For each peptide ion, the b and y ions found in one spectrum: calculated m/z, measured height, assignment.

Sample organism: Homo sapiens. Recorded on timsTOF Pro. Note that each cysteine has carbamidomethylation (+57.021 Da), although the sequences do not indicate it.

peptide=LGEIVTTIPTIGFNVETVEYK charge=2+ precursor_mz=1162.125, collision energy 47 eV
300.155;201 = b3+
310.176;80 = y2+
413.239;201 = b4+
439.219;162 = y3+
512.308;373 = b5+
538.287;47 = y4+
613.356;256 = b6+
639.335;94 = y5+
714.403;426 = b7+
768.377;104 = y6+
827.487;999 = b8+
867.446;50 = y7+
924.540;25 = b9+
981.489;102 = y8+
1025.588;35 = b10+
1128.557;46 = y9+
1138.672;79 = b11+
1185.579;201 = y10+
1195.693;29 = b12+
1298.663;48 = y11+
1342.762;5 = b13+
1399.710;27 = y12+
1456.805;11 = b14+
1496.763;378 = y13+
1555.873;14 = b15+
1609.847;34 = y14+

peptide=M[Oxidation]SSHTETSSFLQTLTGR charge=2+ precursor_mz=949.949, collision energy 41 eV
333.188;310 = y3+
446.272;320 = y4+
459.166;461 = b4+
547.320;331 = y5+
560.213;999 = b5+
675.378;206 = y6+
689.256;201 = b6+
788.462;195 = y7+
790.304;152 = b7+
877.336;386 = b8+
935.531;60 = y8+
1022.563;244 = y9+
1109.595;60 = y10+
1210.643;217 = y11+
1224.520;261 = b11+
1339.685;136 = y12+
1440.733;261 = y13+

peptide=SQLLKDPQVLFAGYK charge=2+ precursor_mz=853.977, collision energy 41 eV
216.098;674 = b2+
310.176;681 = y2+
329.182;999 = b3+
367.198;480 = y3+
438.235;837 = y4+
442.266;349 = b4+
570.361;364 = b5+
585.303;891 = y5+
685.388;852 = b6+
698.387;294 = y6+
782.441;271 = b7+
797.456;387 = y7+
910.499;271 = b8+
925.514;341 = y8+
1009.568;302 = b9+
1022.567;240 = y9+
1122.652;519 = b10+
1137.594;170 = y10+
1265.689;534 = y11+
1378.773;77 = y12+
1560.842;294 = b14+

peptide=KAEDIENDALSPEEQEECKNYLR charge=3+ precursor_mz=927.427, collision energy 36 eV
329.182;825 = b3+
427.221;964 = y6++
444.209;685 = b4+
550.267;999 = b10++
557.293;256 = b5+
565.309;151 = y4+
686.336;685 = b6+
693.404;139 = y5+
797.862;837 = y12++
841.378;604 = y13++
853.435;279 = y6+
915.405;232 = b8+
933.439;616 = y15++
1047.974;999 = y17++
1099.527;581 = b10+
1112.495;964 = y18++
1165.508;662 = b20++

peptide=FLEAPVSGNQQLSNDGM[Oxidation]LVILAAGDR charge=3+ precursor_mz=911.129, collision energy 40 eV
261.160;423 = b2+
290.146;476 = y2+
347.167;331 = y3+
390.202;483 = b3+
418.204;132 = y4+
461.239;754 = b4+
489.242;668 = y5+
558.292;284 = b5+
602.326;999 = y6+
657.361;245 = b6+
715.410;840 = y7+
744.393;410 = b7+
780.906;284 = y15++
801.414;179 = b8+
814.478;410 = y8+
908.965;199 = y17++
915.457;79 = b9+
927.562;73 = y9+
965.986;66 = y18++
994.497;291 = y19++
1038.013;364 = y20++
1043.516;397 = b10+
1087.547;344 = y21++
1131.619;311 = y11+
1136.073;218 = y22++
1171.574;251 = b11+
1171.592;179 = y23++
1236.113;351 = y24++
1284.658;265 = b12+

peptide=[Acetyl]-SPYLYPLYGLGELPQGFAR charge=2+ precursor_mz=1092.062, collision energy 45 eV
390.166;593 = b3+
503.250;692 = b4+
578.305;626 = y5+
666.313;637 = b5+
675.357;724 = y6+
763.366;472 = b6+
788.441;571 = y7+
876.450;988 = b7+
917.484;417 = y8+
974.505;999 = y9+
1087.589;450 = y10+
1096.535;110 = b9+
1144.611;296 = y11+
1307.674;110 = y12+
1517.811;593 = y14+

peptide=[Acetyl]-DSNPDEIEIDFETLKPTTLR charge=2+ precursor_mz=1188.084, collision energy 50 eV
359.120;903 = b3+
389.251;733 = y3+
456.173;553 = b4+
490.298;468 = y4+
571.199;617 = b5+
587.351;383 = y5+
700.242;999 = b6+
715.446;213 = y6+
813.326;542 = b7+
828.530;478 = y7+
929.578;106 = y8+
942.369;680 = b8+
1055.453;106 = b9+
1205.689;106 = y10+
1320.716;340 = y11+
1433.800;361 = y12+
1562.842;510 = y13+

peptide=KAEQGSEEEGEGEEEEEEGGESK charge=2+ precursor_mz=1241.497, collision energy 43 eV
606.273;809 = y6+
735.316;476 = y7+
864.358;999 = y8+
988.422;729 = b9+
1494.571;380 = y14+

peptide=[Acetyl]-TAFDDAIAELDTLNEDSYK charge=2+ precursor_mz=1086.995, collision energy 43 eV
362.171;540 = b3+
397.208;411 = y3+
477.198;637 = b4+
512.235;419 = y4+
592.225;556 = b5+
641.278;201 = y5+
663.262;999 = b6+
755.321;362 = y6+
776.346;370 = b7+
847.383;556 = b8+
868.405;330 = y7+
969.452;177 = y8+
976.426;395 = b9+
1084.479;540 = y9+
1089.510;362 = b10+
1197.563;443 = y10+
1326.606;185 = y11+
1397.643;491 = y12+

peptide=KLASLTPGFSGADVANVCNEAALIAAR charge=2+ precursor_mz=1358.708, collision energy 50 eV
400.255;366 = b4+
513.340;621 = b5+
614.387;999 = b6+
614.398;585 = y6+
768.461;500 = b8+
915.530;341 = b9+
1245.647;353 = b13+
1301.663;122 = y12+
1372.700;500 = y13+
1471.769;512 = y14+

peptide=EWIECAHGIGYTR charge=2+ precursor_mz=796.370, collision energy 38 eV
316.129;601 = b2+
429.213;93 = b3+
439.230;125 = y3+
496.251;419 = y4+
558.256;180 = b4+
609.336;142 = y5+
666.357;999 = y6+
718.286;90 = b5+
789.324;125 = b6+
803.416;188 = y7+
874.453;114 = y8+
926.383;73 = b7+
983.404;63 = b8+
1034.484;128 = y9+
1096.488;101 = b9+
1163.526;144 = y10+
1276.610;196 = y11+